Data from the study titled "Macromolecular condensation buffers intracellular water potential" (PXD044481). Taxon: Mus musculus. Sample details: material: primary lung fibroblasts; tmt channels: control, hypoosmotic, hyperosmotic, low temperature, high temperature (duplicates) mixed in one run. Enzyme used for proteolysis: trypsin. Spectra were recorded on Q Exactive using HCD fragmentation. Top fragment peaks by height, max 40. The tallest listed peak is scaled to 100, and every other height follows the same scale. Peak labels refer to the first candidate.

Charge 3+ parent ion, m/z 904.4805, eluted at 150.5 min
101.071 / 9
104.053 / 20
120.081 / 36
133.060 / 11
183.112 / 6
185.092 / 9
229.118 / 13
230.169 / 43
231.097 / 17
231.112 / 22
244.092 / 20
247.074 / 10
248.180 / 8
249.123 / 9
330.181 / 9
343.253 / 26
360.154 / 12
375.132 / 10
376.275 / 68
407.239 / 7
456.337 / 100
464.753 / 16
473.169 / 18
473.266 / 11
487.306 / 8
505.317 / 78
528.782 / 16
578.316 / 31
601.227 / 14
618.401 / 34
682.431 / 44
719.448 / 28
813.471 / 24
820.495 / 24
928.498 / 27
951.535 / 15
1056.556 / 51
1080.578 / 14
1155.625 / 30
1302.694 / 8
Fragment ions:
- Imm-Q, 101.071
- Imm-M, 104.053
- Imm-F, 120.081
- internal-EV, 229.118
- intact tag, 230.169
- internal-TE, 231.097
- internal-FT-H2O, 231.112
- internal-DQ, 244.092
- internal-MD, 247.074
- internal-FT, 249.123
- b1, 343.253
- internal-VEM, 360.154
- internal-MDQ, 375.132
- y1, 376.275
- b2, 456.337
- internal-PEMD, 473.169
- y2-H2O, 487.306
- y2, 505.317
- internal-PEMDQ, 601.227
- y3, 618.401
- b4, 682.431
- y4, 719.448
- b5, 813.471
- y5, 820.495
- b6, 928.498
- y6, 951.535
- b7, 1056.556
- y7, 1080.578
- b8, 1155.625
- b9, 1302.694
Interpretation: (tmt)-LIPEMDQVFTEVEMTTLEK(tmt) - almost certain, 99%
Chemical formula: C115[13C]8H201N23[15N]2O38S2
Theoretical neutral mass: 2710.4215 Da
Mass error: -0.7 ppm
Intensity explained: 87%
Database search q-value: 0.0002
Organism: Mus musculus
Neutral mass: 2710.420 Da